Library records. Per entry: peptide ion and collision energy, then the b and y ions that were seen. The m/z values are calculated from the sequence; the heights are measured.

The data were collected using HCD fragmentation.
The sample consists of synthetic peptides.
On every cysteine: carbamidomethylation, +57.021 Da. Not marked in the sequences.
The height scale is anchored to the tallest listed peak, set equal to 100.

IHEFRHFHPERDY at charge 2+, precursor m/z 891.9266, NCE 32
251.150(41.0) b2
380.193(28.0) b3
453.209(44.0) y3
679.305(35.0) y5
683.362(32.0) b5
702.334(51.0) y10++
743.876(24.0) b11++
801.390(100.0) b12++
816.363(27.0) y6
835.385(14.0) y12++
963.432(19.0) y7
967.490(13.0) b7
1100.491(44.0) y8
1104.549(50.0) b8
1330.644(13.0) b10

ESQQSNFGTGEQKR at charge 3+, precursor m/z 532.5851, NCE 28
175.119(4.0) y1
217.082(2.0) b2
309.172(4.0) y5++
359.696(5.0) y6++
388.206(21.0) y7++
431.272(3.0) y3
461.741(23.0) y8++
518.762(23.0) y9++
560.315(2.0) y4
562.278(100.0) y10++
626.307(51.0) y11++
690.337(13.0) y12++
718.384(5.0) y6
733.853(6.0) y13++
775.406(15.0) y7
922.474(3.0) y8

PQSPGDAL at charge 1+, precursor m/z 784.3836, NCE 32
203.139(2.0) y2
226.119(27.0) b2
313.151(41.0) b3
318.166(2.0) y3
375.187(2.0) y4
467.225(3.0) b5
472.240(100.0) y5
559.272(40.0) y6
582.252(13.0) b6
653.289(5.0) b7
687.331(1.0) y7

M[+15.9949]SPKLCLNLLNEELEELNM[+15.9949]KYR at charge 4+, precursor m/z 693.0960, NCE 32
175.119(16.0) y1
235.075(31.0) b2
338.182(16.0) y2
367.172(10.0) b6++
420.723(5.0) y6++
423.714(6.0) b7++
466.277(10.0) y3
480.736(39.0) b8++
485.245(8.0) y7++
537.278(27.0) b9++
549.766(9.0) y8++
573.307(5.0) b5
593.820(2.0) b10++
606.308(25.0) y9++
613.313(7.0) y4
670.829(22.0) y10++
715.363(4.0) b12++
727.356(25.0) y5
733.337(16.0) b6
735.351(30.0) y11++
779.884(3.0) b13++
792.372(100.0) y12++
813.419(5.0) y19+++
840.440(28.0) y6
845.770(8.0) y20+++
846.421(23.0) b7
848.914(53.0) y13++
874.780(2.0) y21+++
905.456(24.0) y14++
960.464(30.0) b8
962.478(16.0) y15++
969.482(21.0) y7
1073.548(13.0) b9
1098.525(22.0) y8
1099.035(3.0) y17++
1155.577(2.0) y18++
1186.632(2.0) b10
1211.609(12.0) y9
1340.651(5.0) y10
1469.694(3.0) y11